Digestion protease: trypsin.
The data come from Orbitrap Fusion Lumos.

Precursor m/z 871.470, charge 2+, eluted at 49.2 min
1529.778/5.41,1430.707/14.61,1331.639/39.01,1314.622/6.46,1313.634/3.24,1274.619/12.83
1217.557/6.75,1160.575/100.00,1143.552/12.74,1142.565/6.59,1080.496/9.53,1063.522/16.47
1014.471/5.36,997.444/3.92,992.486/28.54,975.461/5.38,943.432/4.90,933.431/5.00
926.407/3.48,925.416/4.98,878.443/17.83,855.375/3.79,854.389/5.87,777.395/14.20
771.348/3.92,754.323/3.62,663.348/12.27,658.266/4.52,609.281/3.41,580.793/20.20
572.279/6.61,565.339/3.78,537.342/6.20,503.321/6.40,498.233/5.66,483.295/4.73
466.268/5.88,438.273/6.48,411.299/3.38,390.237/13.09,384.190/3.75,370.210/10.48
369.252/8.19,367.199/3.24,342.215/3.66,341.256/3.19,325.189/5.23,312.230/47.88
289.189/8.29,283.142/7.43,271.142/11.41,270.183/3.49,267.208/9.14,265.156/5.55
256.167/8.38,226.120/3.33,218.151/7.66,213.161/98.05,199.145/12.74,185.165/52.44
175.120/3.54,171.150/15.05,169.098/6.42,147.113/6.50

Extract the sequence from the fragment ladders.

Given a precursor m/z of 871.470 and a charge of 2+, the neutral mass equals 1740.925 Da.

With water plus a proton (19.018) as the starting point, the y ladder from the C-terminus reads:
y1 147.113: +128.095 = K
y2 218.151: +71.038 = A
y3 289.189: +71.038 = A
y4 390.237: +101.048 = T
y5 503.321: +113.084 = L/I
y6 663.348: +160.027 = C(+57.02)
y7 777.395: +114.047 = N
y8 878.443: +101.048 = T
y9 992.486: +114.043 = N
y10 1063.522: +71.036 = A
y11 1160.575: +97.053 = P
y12 1274.619: +114.044 = N
y13 1331.639: +57.020 = G
y14 1430.707: +99.068 = V
y15 1529.778: +99.071 = V
Beyond the last y ion, up to the whole peptide (MH+): 212.15 = a gap (could be L/I + V, in either order)

b ladder (N-terminus first), start = proton (1.007):
b2 213.161: +212.154 = a gap (could be L/I + V, in either order)
b3 312.230: +99.069 = V
b4 411.299: +99.069 = V

Sequence with mass gaps: <212.154>VVGNPANTNC(+57.02)LTAAK. Leu and Ile weigh the same, so both are written L.

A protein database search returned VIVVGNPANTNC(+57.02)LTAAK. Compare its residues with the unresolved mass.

212.154 Da is VI, whose residues add up to 212.152.
The peptide's calculated mass is 1740.919 Da.

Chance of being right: 0.99
Annotated peaks: {"y1": 147.113, "internal PA": 169.098, "internal VV-CO": 171.150, "a2": 185.165, "internal VV": 199.145, "b2": 213.161, "y2": 218.151, "internal VVG": 256.167, "internal VGN": 271.142, "internal NPA": 283.142, "y3": 289.189, "b3": 312.230, "internal IVVG": 369.252, "internal VVGN": 370.210, "internal PANT": 384.190, "y4": 390.237, "b4": 411.299, "internal PANTN": 498.233, "y5": 503.321, "b6-NH3": 565.339, "y11-NH3++": 572.279, "y11++": 580.793, "internal PANTNC(+57.02)": 658.266, "y6": 663.348, "y7": 777.395, "y8": 878.443, "y9-NH3": 975.461, "y9": 992.486, "y10": 1063.522, "y11-H2O": 1142.565, "y11-NH3": 1143.552, "y11": 1160.575, "y12": 1274.619, "y13-H2O": 1313.634, "y13-NH3": 1314.622, "y13": 1331.639, "y14": 1430.707, "y15": 1529.778}